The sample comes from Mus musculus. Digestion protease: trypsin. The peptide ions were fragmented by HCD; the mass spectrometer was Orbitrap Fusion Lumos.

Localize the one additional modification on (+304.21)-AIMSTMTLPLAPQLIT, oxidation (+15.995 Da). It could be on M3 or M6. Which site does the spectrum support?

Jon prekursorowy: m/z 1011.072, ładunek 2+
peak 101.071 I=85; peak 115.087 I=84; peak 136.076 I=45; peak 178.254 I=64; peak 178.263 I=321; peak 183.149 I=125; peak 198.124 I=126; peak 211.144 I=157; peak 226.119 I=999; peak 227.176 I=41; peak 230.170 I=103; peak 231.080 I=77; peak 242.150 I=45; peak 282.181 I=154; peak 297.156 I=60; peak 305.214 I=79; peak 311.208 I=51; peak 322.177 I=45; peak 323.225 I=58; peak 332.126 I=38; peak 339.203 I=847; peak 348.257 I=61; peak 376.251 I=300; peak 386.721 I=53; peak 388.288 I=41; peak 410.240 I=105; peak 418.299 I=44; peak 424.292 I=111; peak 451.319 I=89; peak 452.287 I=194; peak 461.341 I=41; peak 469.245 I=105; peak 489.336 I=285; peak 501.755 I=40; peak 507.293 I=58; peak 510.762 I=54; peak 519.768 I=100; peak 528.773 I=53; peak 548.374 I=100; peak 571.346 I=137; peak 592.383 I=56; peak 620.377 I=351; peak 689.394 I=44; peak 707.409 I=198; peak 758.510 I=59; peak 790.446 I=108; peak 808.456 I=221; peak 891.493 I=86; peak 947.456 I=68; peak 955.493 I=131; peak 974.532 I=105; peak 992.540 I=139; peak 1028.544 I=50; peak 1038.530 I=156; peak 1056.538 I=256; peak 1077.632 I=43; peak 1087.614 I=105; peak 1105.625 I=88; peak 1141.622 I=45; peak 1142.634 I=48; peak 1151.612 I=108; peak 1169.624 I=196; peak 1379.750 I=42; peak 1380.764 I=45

The modification is assigned to M6: (+304.21)-AIMSTM(+15.99)TLPLAPQLIT. b3+ at 620.377, b4+ at 707.409 and b5+ at 808.456 can be matched with the modification on M6, but not with it on M3.

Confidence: near certain, 99%
Fragment ions:
- immonium Q, 101.071
- int. PLA, 282.181
- int. APQ, 297.156
- tag ion, 305.214
- int. PQL, 339.203
- a1+, 348.257
- b1+, 376.251
- int. LAPQ, 410.240
- int. PQLI, 452.287
- a2+, 461.341
- b2+, 489.336
- int. PLAPQ, 507.293
- y5+, 571.346
- a3+, 592.383
- b3+, 620.377
- b4-H2O+, 689.394
- b4+, 707.409
- b5-H2O+, 790.446
- b5+, 808.456
- b6-CH4SO+, 891.493
- b6+, 955.493
- b7-CH4SO+, 992.540
- a7+, 1028.544
- b7-H2O+, 1038.530
- b7+, 1056.538
- b8-CH4SO+, 1105.625
- a8+, 1141.622
- a8+ isotope, 1142.634
- b8-H2O+, 1151.612
- b8+, 1169.624
- b10+, 1379.750
- b10+ isotope, 1380.764